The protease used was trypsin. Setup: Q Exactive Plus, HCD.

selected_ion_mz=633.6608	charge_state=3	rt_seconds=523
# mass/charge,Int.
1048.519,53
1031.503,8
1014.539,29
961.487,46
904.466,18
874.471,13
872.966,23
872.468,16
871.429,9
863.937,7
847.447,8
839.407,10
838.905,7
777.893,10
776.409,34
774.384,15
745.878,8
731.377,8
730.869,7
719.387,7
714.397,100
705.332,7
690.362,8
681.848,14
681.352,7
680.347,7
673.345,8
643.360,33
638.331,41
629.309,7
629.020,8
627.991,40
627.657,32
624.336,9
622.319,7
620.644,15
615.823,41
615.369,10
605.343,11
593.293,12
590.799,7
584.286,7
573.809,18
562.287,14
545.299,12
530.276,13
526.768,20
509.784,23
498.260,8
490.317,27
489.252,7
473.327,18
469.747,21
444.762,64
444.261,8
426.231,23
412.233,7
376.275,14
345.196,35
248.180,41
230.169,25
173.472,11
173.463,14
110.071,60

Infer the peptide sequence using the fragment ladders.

Precursor m/z 633.6608, charge 3+, neutral mass 1897.961 Da.

y ladder (C-terminus first), start = water + proton (19.018):
y1 376.275: +357.257 = K(+229.16)
y2 490.317: +114.042 = N
y3 605.343: +115.026 = D
y4 719.387: +114.044 = N
y5 776.409: +57.022 = G
y6 847.447: +71.038 = A
y7 904.466: +57.019 = G
y8 961.487: +57.021 = G
y9 1048.519: +87.032 = S
Remainder from the last y ion to MH+: 850.45 = a stretch that the mass alone does not identify

b ladder, starting at 1.007 for a proton, read from the N-terminus:
b1 345.196: +344.189 = maybe D, after taking off the terminal +229.16
b(n) 530.276: +185.080 = a gap that fits A + N, or G + Q (order open)
b(n) 643.360: +113.084 = L/I
b(n) 714.397: +71.037 = A

The complement of y 1048.519 lies 137.06 from b 714.397: H

Together the steps give [gap 344.189][gap 185.080]LAHSGGAGNDNK(+229.16), with each open stretch written as its mass. L is written for L/I.

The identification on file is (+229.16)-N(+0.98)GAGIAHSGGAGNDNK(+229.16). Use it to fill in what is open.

(+229.16)-N(+0.98) accounts for the 344.189 gap (calc. 344.190).
GAG accounts for the 185.080 gap (calc. 185.080).
Its calculated mass is 1897.965 Da, and the precursor gives 1897.961.

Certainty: secure, 99%
Peak labels:
376.275  y1
490.317  y2
605.343  y3
719.387  y4
776.409  y5
847.447  y6
904.466  y7
961.487  y8
1048.519  y9
593.293  y10²⁺
777.893  y15²⁺
345.196  b1
530.276  b4
643.360  b5
714.397  b6
426.231  b7²⁺
469.747  b8²⁺
498.260  b9²⁺
526.768  b10²⁺
562.287  b11²⁺
590.799  b12²⁺
705.332  b14²⁺
584.286  y10-H2O²⁺
489.252  b9-H2O²⁺
615.369  a5
627.657  prec-H2O³⁺
627.991  prec-NH3³⁺
110.071  imm H
230.169  tag ion